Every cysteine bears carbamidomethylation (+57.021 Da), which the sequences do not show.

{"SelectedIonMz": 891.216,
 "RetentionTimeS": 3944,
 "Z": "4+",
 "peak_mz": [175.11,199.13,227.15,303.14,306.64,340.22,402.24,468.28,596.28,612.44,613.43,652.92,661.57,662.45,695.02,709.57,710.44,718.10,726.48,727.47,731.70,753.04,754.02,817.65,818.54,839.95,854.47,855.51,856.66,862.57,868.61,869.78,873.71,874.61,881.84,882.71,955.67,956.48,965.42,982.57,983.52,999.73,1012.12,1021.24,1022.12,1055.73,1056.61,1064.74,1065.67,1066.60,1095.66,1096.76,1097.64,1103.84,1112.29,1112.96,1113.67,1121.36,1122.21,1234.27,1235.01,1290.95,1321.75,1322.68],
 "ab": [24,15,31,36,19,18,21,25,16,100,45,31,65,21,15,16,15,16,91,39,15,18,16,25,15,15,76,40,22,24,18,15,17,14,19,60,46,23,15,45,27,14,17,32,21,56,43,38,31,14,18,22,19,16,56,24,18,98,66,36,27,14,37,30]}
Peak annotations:
175.11  y1 +R
303.14  y2 +Q
402.24  y3 +V
612.44  y5 +PL
306.64  y5++
726.48  y6 +N
854.47  y7 +Q
982.57  y8 +Q
1095.66  y9 +L
1321.75  y11 +PE
661.57  y11++
718.10  y12++ +L
753.04  b14++
817.65  b15++ +E
881.84  b16++ +E
955.67  b17++ +F
1021.24  b18++ +M
1064.74  b19++ +S
1121.36  b20++ +L
1234.27  b22++ +PE
1290.95  b23++ +L
1113.67  y19-H2O++
1012.12  b18-H2O++
1055.73  b19-H2O++
1112.29  b20-H2O++
613.43  y5 13C
727.47  y6 13C
855.51  y7 13C
983.52  y8 13C
1322.68  y11 13C
Sequence: FKKLDLDNSGSLSVEEFMSLPELQQNPLVQR
P(correct): 99%
Formula: C157H253N41O51S
Explained intensity: 61%
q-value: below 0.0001
Source protein: Calcineurin subunit B type 1 (Ppp3r1, Q63810)
Order not shown by the fragments: F1-V14, P21-E22, P27-L28

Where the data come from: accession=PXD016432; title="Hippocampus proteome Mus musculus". The sample is from Mus musculus. Digestion was done with trypsin. Instrument: Orbitrap Fusion ETD, HCD. MS2 resolution: low (0.5 m/z tolerance).